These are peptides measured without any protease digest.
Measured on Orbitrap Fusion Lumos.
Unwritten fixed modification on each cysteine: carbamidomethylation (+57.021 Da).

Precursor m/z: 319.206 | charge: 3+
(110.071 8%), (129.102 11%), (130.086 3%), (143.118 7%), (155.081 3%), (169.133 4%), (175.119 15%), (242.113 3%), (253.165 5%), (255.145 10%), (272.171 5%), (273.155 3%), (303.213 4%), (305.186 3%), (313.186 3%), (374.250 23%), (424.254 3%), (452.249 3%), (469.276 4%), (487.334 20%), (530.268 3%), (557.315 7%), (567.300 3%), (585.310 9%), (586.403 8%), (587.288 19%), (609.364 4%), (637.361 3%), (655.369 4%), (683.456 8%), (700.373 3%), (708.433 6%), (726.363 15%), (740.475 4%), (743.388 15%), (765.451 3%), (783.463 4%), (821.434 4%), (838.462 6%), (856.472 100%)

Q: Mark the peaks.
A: y1 (175.12); y2 (303.21); y3 (374.25); y4 (487.33); y5 (586.40); y6 (683.46); y7 (740.48); b3 (273.16); b5 (469.28); b3-H2O (255.15); b5-NH3 (452.25); int(SGP) (242.11)

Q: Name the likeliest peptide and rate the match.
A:
1) KSGPVIAKR (confident)